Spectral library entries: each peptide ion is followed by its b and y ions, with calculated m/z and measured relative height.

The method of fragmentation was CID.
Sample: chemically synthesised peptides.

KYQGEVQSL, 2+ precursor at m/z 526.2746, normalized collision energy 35
(219.1339 136) [y2]
(239.1264 33) [b4 2+]
(292.1656 132) [b2]
(347.1925 54) [y3]
(353.1819 22) [b6 2+]
(417.2112 76) [b7 2+]
(420.2242 88) [b3]
(446.2609 270) [y4]
(460.7273 1000) [b8 2+]
(477.2456 66) [b4]
(575.3035 17) [y5]
(606.2882 107) [b5]
(632.3250 113) [y6]
(705.3566 109) [b6]
(760.3835 448) [y7]
(833.4152 196) [b7]
(920.4472 151) [b8]
(923.4469 936) [y8]

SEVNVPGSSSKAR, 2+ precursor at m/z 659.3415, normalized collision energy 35
(217.0819 24) [b2]
(246.1561 5) [y2]
(316.1503 30) [b3]
(318.1772 1) [y6 2+]
(346.6879 1) [y7 2+]
(374.2510 4) [y3]
(395.2143 46) [y8 2+]
(430.1932 80) [b4]
(444.7485 12) [y9 2+]
(461.2831 5) [y4]
(501.7700 66) [y10 2+]
(529.2617 188) [b5]
(548.3151 10) [y5]
(551.3042 138) [y11 2+]
(572.2856 3) [b12 2+]
(615.8255 10) [y12 2+]
(626.3144 15) [b6]
(635.3471 13) [y6]
(683.3359 2) [b7]
(692.3686 20) [y7]
(770.3679 3) [b8]
(789.4213 1000) [y8]
(857.4000 3) [b9]
(888.4897 42) [y9]
(944.4319 1) [b10]
(1002.5327 40) [y10]
(1072.5270 2) [b11]
(1101.6011 8) [y11]
(1143.5641 6) [b12]
(1230.6437 1) [y12]

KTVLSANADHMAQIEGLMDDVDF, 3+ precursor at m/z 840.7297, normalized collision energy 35
(265.1708 1) [b5 2+]
(281.1132 75) [y2]
(329.2183 1) [b3]
(380.1816 8) [y3]
(393.2294 1) [b8 2+]
(442.3024 6) [b4]
(450.7429 1) [b9 2+]
(495.2086 8) [y4]
(529.3344 3) [b5]
(584.7926 10) [b11 2+]
(600.3715 4) [b6]
(610.2355 32) [y5]
(620.3112 51) [b12 2+]
(684.3405 93) [b13 2+]
(714.4145 84) [b7]
(741.2760 508) [y6]
(805.4037 368) [b15 2+]
(810.8553 6) [y14 2+]
(833.9145 1) [b16 2+]
(854.3600 9) [y7]
(868.3687 4) [y15 2+]
(890.4565 789) [b17 2+]
(900.4785 12) [b9]
(903.8873 3) [y16 2+]
(911.3815 74) [y8]
(955.9768 361) [b18 2+]
(960.9088 9) [y17 2+]
(996.4273 4) [y18 2+]
(1013.4902 136) [b19 2+]
(1037.5375 4) [b10]
(1040.4241 92) [y9]
(1071.0037 388) [b20 2+]
(1096.4854 9) [y20 2+]
(1120.5380 1000) [b21 2+]
(1146.0195 2) [y21 2+]
(1153.5082 36) [y10]
(1168.5779 10) [b11]
(1178.0514 413) [b22 2+]
(1196.5435 6) [y22 2+]
(1239.6150 3) [b12]
(1281.5668 13) [y11]
(1352.6039 3) [y12]
(1367.6736 1) [b13]
(1480.7577 1) [b14]
(1609.8003 1) [b15]
(1779.9058 1) [b17]

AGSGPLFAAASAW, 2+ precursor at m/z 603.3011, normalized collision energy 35
(205.0972 416) [y1]
(216.0979 6) [b3]
(273.1194 7) [b4]
(276.1343 277) [y2]
(363.1663 287) [y3]
(370.1721 5) [b5]
(434.2034 508) [y4]
(483.2562 167) [b6]
(505.2405 646) [y5]
(576.2776 1000) [y6]
(630.3246 681) [b7]
(701.3617 574) [b8]
(723.3461 257) [y7]
(772.3988 650) [b9]
(836.4301 13) [y8]
(843.4359 605) [b10]
(930.4680 412) [b11]
(933.4828 22) [y9]
(990.5043 28) [y10]
(1001.5051 831) [b12]
(1077.5364 27) [y11]
(1134.5579 1) [y12]

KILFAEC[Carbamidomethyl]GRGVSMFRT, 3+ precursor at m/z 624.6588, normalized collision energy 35
(212.1212 3) [y3 2+]
(242.1863 22) [b2]
(251.6730 1) [b4 2+]
(276.1666 6) [y2]
(287.1916 2) [b5 2+]
(321.1574 2) [y5 2+]
(355.2704 18) [b3]
(399.2024 3) [y7 2+]
(423.2350 11) [y3]
(460.2390 13) [b8 2+]
(477.2529 15) [y8 2+]
(502.3388 20) [b4]
(505.7636 30) [y9 2+]
(538.2895 25) [b9 2+]
(554.2755 20) [y4]
(573.3759 29) [b5]
(585.7790 144) [y10 2+]
(616.3344 161) [b11 2+]
(641.3076 21) [y5]
(650.3003 39) [y11 2+]
(659.8505 7) [b12 2+]
(685.8188 97) [y12 2+]
(702.4185 22) [b6]
(740.3760 14) [y6]
(759.3530 324) [y13 2+]
(797.3975 16) [y7]
(798.9049 19) [b14 2+]
(815.8951 1000) [y14 2+]
(862.4492 11) [b7]
(872.4371 588) [y15 2+]
(876.9554 70) [b15 2+]
(919.4706 3) [b8]
(953.4985 4) [y8]
(1010.5200 1) [y9]
(1075.5717 2) [b9]
(1231.6616 1) [b11]
(1370.6304 1) [y12]

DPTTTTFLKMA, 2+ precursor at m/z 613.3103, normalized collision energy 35
(213.0870 11) [b2]
(221.0954 97) [y2]
(305.1751 3) [y5 2+]
(314.1347 28) [b3]
(349.1904 147) [y3]
(406.2227 7) [y7 2+]
(415.1823 33) [b4]
(462.2745 66) [y4]
(503.2662 179) [b9 2+]
(507.2704 56) [y9 2+]
(516.2300 44) [b5]
(555.7968 163) [y10 2+]
(568.7864 1000) [b10 2+]
(617.2777 1) [b6]
(710.3906 109) [y6]
(764.3461 63) [b7]
(811.4382 117) [y7]
(877.4302 345) [b8]
(912.4859 60) [y8]
(1005.5251 329) [b9]
(1013.5336 29) [y9]
(1110.5863 2) [y10]
(1136.5657 26) [b10]

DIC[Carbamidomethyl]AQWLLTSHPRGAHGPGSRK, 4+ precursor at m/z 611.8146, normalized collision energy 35
(182.1116 5) [y5 3+]
(201.1187 1000) [y6 3+]
(224.1373 5) [y4 2+]
(229.1183 379) [b2]
(270.4841 13) [y8 3+]
(272.6637 71) [y5 2+]
(289.4912 9) [y9 3+]
(301.1745 169) [y6 2+]
(303.2139 9) [y2]
(341.5249 21) [y10 3+]
(389.1489 392) [b3]
(390.2459 106) [y3]
(405.2225 17) [y8 2+]
(419.5622 457) [y12 3+]
(447.2674 44) [y4]
(448.5728 222) [y13 3+]
(460.1860 166) [b4]
(526.9330 55) [b13 3+]
(544.3202 105) [y5]
(545.9402 147) [b14 3+]
(560.3101 299) [y11 2+]
(569.6192 99) [b15 3+]
(588.2446 138) [b5]
(628.8396 100) [y12 2+]
(634.3127 115) [b17 3+]
(666.6636 59) [b18 3+]
(672.3556 157) [y13 2+]
(685.6708 172) [b19 3+]
(711.8453 78) [b12 2+]
(714.6815 104) [b20 3+]
(722.8795 473) [y14 2+]
(766.7151 219) [b21 3+]
(774.3239 261) [b6]
(779.4215 490) [y15 2+]
(809.4377 113) [y8]
(818.4067 63) [b14 2+]
(835.9635 147) [y16 2+]
(853.9252 103) [b15 2+]
(866.4591 33) [y9]
(887.4080 79) [b7]
(922.4547 270) [b16 2+]
(929.0032 286) [y17 2+]
(950.9654 117) [b17 2+]
(993.0325 87) [y18 2+]
(999.4918 11) [b18 2+]
(1000.4921 41) [b8]
(1022.5602 8) [y10]
(1028.0026 13) [b19 2+]
(1028.5510 14) [y19 2+]
(1071.5186 5) [b20 2+]
(1101.5398 18) [b9]
(1108.5663 3) [y20 2+]
(1119.6130 4) [y11]
(1149.5691 3) [b21 2+]
(1165.1084 1) [y21 2+]
(1188.5718 9) [b10]
(1256.6719 1) [y12]
(1325.6307 10) [b11]

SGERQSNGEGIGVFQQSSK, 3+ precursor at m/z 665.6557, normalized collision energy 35
(234.1448 55) [y2]
(274.1034 14) [b3]
(289.1506 3) [y5 2+]
(321.1768 96) [y3]
(323.1512 2) [b6 2+]
(362.6848 65) [y6 2+]
(380.1726 9) [b7 2+]
(412.2191 40) [y7 2+]
(430.2045 21) [b4]
(440.7298 68) [y8 2+]
(449.2354 133) [y4]
(473.2047 65) [b9 2+]
(497.2718 41) [y9 2+]
(501.7154 197) [b10 2+]
(525.7825 97) [y10 2+]
(558.2574 657) [b11 2+]
(558.2631 657) [b5]
(577.2940 248) [y5]
(586.7682 269) [b12 2+]
(590.3038 25) [y11 2+]
(618.8146 170) [y12 2+]
(636.3024 610) [b13 2+]
(645.2951 65) [b6]
(675.8361 5) [y13 2+]
(709.8366 159) [b14 2+]
(719.3521 26) [y14 2+]
(724.3624 664) [y6]
(759.3380 48) [b7]
(773.8658 174) [b15 2+]
(783.3813 3) [y15 2+]
(816.3595 23) [b8]
(823.4308 162) [y7]
(837.8951 204) [b16 2+]
(861.4319 20) [y16 2+]
(880.4523 1000) [y8]
(881.4112 632) [b17 2+]
(924.9272 88) [b18 2+]
(945.4020 102) [b9]
(993.5364 26) [y9]
(1002.4235 137) [b10]
(1050.5579 72) [y10]
(1115.5076 87) [b11]
(1172.5291 25) [b12]
(1179.6005 4) [y11]
(1236.6219 3) [y12]
(1271.5974 15) [b13]
(1418.6659 4) [b14]

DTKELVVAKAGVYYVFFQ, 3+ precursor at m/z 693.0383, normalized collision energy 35
(217.0819 3) [b2]
(237.6134 1) [b4 2+]
(294.1448 124) [y2]
(294.1554 124) [b5 2+]
(345.1768 1) [b3]
(393.2238 3) [b7 2+]
(441.2133 118) [y3]
(474.2195 4) [b4]
(492.7899 5) [b9 2+]
(528.3084 8) [b10 2+]
(540.2817 49) [y4]
(556.8192 13) [b11 2+]
(587.3035 10) [b5]
(606.3533 66) [b12 2+]
(611.3188 14) [y10 2+]
(646.8373 6) [y11 2+]
(686.3719 11) [b6]
(696.3715 1) [y12 2+]
(703.3450 26) [y5]
(745.9058 2) [y13 2+]
(769.4167 134) [b14 2+]
(785.4404 50) [b7]
(802.4478 2) [y14 2+]
(818.9509 548) [b15 2+]
(856.4775 77) [b8]
(866.4083 38) [y6]
(892.4851 837) [b16 2+]
(931.0165 9) [y16 2+]
(966.0193 1000) [b17 2+]
(981.5404 1) [y17 2+]
(984.5724 2) [b9]
(1022.4982 4) [y8]
(1055.6095 3) [b10]
(1093.5353 12) [y9]
(1112.6310 2) [b11]
(1211.6995 1) [b12]
(1221.6302 2) [y10]
(1292.6674 3) [y11]
(1374.7627 1) [b13]
(1490.8042 1) [y13]
(1537.8260 1) [b14]